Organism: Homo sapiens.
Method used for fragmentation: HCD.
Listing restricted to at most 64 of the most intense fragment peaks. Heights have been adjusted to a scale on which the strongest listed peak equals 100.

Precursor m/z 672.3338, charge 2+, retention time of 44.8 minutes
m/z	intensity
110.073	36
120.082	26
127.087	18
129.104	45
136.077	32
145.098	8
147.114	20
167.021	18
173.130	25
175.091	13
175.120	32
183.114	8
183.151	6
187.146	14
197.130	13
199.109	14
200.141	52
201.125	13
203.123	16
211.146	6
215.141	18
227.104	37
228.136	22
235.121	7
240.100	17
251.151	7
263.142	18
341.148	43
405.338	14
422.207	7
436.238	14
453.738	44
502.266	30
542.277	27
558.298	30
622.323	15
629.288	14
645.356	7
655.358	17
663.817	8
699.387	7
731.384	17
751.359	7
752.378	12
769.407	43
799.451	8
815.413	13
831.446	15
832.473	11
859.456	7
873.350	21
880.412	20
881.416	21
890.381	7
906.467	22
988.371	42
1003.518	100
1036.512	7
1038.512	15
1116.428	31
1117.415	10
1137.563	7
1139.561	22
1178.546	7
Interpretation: PENPHNIYFGR [99%]
PTMs: none
Calculated mass: 1342.6418 Da
Precursor mass error: +8.3 ppm
Share of listed intensity explained: 47%
Protein's organism: Homo sapiens
Precursor neutral mass: 1342.653 Da
Residues the ladder does not order: P1-E2, Y8-G10
Labelled peaks: immonium H = 110.073 | immonium F = 120.082 | immonium Y = 136.077 | y1 = 175.120 | a2 = 199.109 | int. NI-CO = 200.141 | b2 = 227.104 | int. NI = 228.136 | int. PH = 235.121 | b3 = 341.148 | y7^2 = 453.738 | y8^2 = 502.266 | y4 = 542.277 | y5 = 655.358 | precursor-NH3^2 = 663.817 | y6-NH3 = 752.378 | y6 = 769.407 | y7 = 906.467 | y8 = 1003.518